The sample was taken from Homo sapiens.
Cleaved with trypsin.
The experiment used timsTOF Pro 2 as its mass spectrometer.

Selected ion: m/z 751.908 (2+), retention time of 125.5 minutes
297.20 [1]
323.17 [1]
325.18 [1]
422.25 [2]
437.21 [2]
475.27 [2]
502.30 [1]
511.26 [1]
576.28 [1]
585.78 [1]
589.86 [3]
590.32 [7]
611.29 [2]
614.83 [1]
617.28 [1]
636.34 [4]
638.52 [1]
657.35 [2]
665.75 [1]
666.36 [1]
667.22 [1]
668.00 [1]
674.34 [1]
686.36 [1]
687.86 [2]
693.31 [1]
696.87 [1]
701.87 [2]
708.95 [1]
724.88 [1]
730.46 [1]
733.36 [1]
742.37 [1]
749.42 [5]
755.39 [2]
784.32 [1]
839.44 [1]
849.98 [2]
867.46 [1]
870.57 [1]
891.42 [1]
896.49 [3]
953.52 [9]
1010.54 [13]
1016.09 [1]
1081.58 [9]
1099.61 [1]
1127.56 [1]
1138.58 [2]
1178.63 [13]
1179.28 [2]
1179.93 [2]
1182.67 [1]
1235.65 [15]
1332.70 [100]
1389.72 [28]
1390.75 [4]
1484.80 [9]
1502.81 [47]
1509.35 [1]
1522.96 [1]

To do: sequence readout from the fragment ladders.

Taking the precursor at m/z 751.908 with its charge of 2+, we get a neutral mass of 1501.801 Da.

y series, C-terminal residue first, counted from water plus a proton (19.018):
y? 636.34: +617.32 = a gap of unknown composition
y? 749.42: +113.08 = L/I
y? 896.49: +147.07 = F
y? 953.52: +57.03 = G
y? 1010.54: +57.02 = G
y? 1081.58: +71.04 = A
y? 1178.63: +97.05 = P
y? 1235.65: +57.02 = G
y? 1332.70: +97.05 = P
y? 1389.72: +57.02 = G
From the final y ion to the full peptide (MH+): 113.09 = L/I

b-ion series, N-terminus onward, starting at 1.007 (a proton):
b? 325.18: +324.17 = a gap of unknown composition
b? 422.25: +97.07 = P
b? 867.46: +445.21 = a gap of unknown composition
Gap from the last b ion to MH+ - H2O: 617.34 = a gap of unknown composition

Result: LGPGPAGGFL[617.32], incomplete where a mass is shown. L stands for leucine or isoleucine, which have the same mass.

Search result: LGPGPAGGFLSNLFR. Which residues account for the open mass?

617.32 = SNLFR (calculated 617.329)
Calculated mass 1501.804 Da; observed 1501.801 Da.

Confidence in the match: very strong
Ion assignments: 636.34 -> y5; 749.42 -> y6; 896.49 -> y7; 953.52 -> y8; 1010.54 -> y9; 1081.58 -> y10; 1178.63 -> y11; 1235.65 -> y12; 1332.70 -> y13; 1389.72 -> y14; 325.18 -> b4; 422.25 -> b5; 867.46 -> b10; 686.36 -> y14-H2O²⁺; 475.27 -> b6-H2O; 1502.81 -> precursor; 323.17 -> internal PGPA; 437.21 -> internal PGPAGG